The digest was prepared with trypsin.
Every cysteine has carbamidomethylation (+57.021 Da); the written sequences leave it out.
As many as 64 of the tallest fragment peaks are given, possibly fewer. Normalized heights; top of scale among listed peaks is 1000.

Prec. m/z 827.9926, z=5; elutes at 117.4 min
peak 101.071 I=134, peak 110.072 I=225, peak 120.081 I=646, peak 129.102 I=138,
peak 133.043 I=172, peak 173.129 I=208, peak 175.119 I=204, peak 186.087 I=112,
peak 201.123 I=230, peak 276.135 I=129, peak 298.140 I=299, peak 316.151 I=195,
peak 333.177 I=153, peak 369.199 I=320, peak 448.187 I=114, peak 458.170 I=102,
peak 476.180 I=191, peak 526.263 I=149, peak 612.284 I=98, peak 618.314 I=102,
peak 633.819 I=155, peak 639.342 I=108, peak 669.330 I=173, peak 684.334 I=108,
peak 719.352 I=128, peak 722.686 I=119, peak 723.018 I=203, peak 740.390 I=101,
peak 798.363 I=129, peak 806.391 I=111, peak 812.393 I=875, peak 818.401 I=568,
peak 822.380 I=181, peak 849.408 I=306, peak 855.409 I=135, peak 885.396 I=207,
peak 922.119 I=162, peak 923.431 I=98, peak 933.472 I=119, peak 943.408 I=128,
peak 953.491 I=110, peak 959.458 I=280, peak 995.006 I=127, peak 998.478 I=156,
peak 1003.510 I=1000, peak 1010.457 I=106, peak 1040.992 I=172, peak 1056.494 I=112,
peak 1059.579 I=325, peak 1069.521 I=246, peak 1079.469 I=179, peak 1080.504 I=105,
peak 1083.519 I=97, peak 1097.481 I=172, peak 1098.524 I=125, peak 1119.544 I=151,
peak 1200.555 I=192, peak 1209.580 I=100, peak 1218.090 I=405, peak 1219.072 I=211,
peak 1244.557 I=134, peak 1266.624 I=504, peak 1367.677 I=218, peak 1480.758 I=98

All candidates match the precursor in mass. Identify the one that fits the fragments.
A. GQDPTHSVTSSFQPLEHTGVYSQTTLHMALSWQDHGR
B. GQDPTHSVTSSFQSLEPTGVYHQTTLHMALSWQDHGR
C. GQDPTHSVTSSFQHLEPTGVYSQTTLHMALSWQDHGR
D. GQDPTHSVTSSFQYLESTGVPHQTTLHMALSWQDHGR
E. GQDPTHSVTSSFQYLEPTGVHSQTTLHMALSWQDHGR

B, i.e. GQDPTHSVTSSFQSLEPTGVYHQTTLHMALSWQDHGR.

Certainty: confident
Explained peaks: 101.071 immonium Q | 110.072 immonium H | 120.081 immonium F | 173.129 internal-VT-CO | 175.119 y1 | 186.087 b2 | 201.123 internal-VT | 276.135 internal-FQ | 369.199 y3 | 526.263 y9-H2O²⁺ | 612.284 y5 | 798.363 y6 | 812.393 y21³⁺ | 822.380 b8 | 855.409 y22³⁺ | 885.396 y7 | 922.119 y24³⁺ | 923.431 b9 | 959.458 y16²⁺ | 998.478 y8 | 1010.457 b10 | 1040.992 y17²⁺ | 1069.521 y9 | 1079.469 b11-H2O | 1097.481 b11 | 1200.555 y10 | 1209.580 y21-NH3²⁺ | 1218.090 y21²⁺ | 1244.557 b12